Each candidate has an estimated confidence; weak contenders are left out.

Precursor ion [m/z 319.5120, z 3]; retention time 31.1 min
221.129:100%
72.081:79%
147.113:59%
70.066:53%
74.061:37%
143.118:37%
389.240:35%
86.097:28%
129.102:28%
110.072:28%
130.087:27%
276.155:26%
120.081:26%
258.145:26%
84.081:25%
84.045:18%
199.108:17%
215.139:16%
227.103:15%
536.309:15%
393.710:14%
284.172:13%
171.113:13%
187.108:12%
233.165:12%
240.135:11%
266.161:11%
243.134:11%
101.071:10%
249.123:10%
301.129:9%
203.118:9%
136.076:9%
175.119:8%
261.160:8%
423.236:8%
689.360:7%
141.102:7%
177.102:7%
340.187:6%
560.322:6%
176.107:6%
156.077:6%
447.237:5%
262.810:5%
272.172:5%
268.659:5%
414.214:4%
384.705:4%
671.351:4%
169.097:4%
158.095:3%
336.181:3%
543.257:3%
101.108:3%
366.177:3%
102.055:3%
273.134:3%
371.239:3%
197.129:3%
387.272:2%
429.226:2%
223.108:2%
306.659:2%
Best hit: VAPELYHK 99%
Calculated monoisotopic mass: 955.5127 Da; Bond coverage: 7 of 7; Protein match: Lysine--tRNA ligase (kars-1, Q22099); Position in protein: 277-284; Protein's organism: Caenorhabditis elegans; Neutral mass: 955.514 Da; Order taken from the database: none
Peak identities:
221.129:100% <unassigned>
72.081:79% <Imm-V>
147.113:59% <y_1>
70.066:53% <Imm-P>
74.061:37% <y_1++>
143.118:37% <a_2>
389.240:35% <unassigned>
86.097:28% <Imm-L/I>
129.102:28% <y_1-H2O>
110.072:28% <Imm-H>
130.087:27% <y_1-NH3>
276.155:26% <unassigned>
120.081:26% <unassigned>
258.145:26% <unassigned>
84.081:25% <Imm-K-NH3>
84.045:18% <Imm-E-H2O>
199.108:17% <PE-CO internal>
215.139:16% <EL-CO internal>
227.103:15% <PE internal>
536.309:15% <unassigned>
393.710:14% <y_6++>
284.172:13% <y_2>
171.113:13% <b_2>
187.108:12% <unassigned>
233.165:12% <unassigned>
240.135:11% <unassigned>
266.161:11% <y_2-H2O>
243.134:11% <EL internal>
101.071:10% <unassigned>
249.123:10% <unassigned>
301.129:9% <YH internal>
203.118:9% <unassigned>
136.076:9% <Imm-Y>
175.119:8% <unassigned>
261.160:8% <unassigned>
423.236:8% <unassigned>
689.360:7% <y_5>
141.102:7% <AP-CO internal>
177.102:7% <unassigned>
340.187:6% <PEL internal>
560.322:6% <y_4>
176.107:6% <unassigned>
156.077:6% <unassigned>
447.237:5% <y_3>
262.810:5% <y_6+++>
272.172:5% <unassigned>
268.659:5% <unassigned>
414.214:4% <LYH internal>
384.705:4% <y_6-H2O++>
671.351:4% <y_5-H2O>
169.097:4% <AP internal>
158.095:3% <unassigned>
336.181:3% <y_5-H2O++>
543.257:3% <ELYH internal>
101.108:3% <Imm-K>
366.177:3% <unassigned>
102.055:3% <Imm-E>
273.134:3% <YH-CO internal>
371.239:3% <unassigned>
197.129:3% <unassigned>
387.272:2% <unassigned>
429.226:2% <y_7++>
223.108:2% <unassigned>
306.659:2% <unassigned>

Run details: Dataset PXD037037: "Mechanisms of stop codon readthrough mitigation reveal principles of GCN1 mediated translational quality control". Species listed for the study: Caenorhabditis elegans and Homo sapiens. enzyme=trypsin. The instrument in this experiment was Q Exactive HF; ions were fragmented by HCD.